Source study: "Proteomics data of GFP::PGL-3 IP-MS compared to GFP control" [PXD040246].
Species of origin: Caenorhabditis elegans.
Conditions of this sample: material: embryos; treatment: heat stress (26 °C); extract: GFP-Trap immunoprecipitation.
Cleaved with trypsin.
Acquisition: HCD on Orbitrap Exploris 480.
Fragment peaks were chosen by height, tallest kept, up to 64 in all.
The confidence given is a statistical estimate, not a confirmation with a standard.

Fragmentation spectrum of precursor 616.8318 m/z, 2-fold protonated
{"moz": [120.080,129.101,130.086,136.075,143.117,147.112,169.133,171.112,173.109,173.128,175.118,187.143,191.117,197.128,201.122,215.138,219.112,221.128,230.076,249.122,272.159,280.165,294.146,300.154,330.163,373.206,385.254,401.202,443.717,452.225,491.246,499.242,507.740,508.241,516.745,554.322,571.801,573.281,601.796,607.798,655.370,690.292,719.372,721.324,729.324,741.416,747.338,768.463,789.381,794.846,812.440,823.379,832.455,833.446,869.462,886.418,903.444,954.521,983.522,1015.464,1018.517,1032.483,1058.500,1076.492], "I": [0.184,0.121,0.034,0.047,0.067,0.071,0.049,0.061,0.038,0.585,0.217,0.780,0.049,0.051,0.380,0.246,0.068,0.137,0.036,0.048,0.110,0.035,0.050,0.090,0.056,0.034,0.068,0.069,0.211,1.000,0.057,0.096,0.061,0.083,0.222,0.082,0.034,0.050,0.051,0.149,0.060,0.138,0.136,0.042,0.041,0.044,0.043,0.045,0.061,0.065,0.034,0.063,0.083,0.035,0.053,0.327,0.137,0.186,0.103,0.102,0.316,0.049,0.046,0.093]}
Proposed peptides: {"TLGELTPNLM(+15.99)K": "high"}
Mods: oxidation on M10
Intensity explained: 31%
Backbone bonds with an ion: 6 of 10
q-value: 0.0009
Protein: AD domain-containing protein (CELE_M142.5, A0A486WUL5)
Position in protein: 107-117
Protein's organism: Caenorhabditis elegans
Fragment assignments: 187.143 a2, 1018.517 y9, 215.138 b2, 954.521 y9-CH4SO, 719.372 y6, 129.101 y1-H2O, 272.159 b3, 300.154 int LGE, 832.455 y7, 554.322 y5-CH4SO, 147.112 y1, 401.202 b4, 655.370 y6-CH4SO, 197.128 b2-H2O, 294.146 y2, 373.206 a4, 130.086 y1-NH3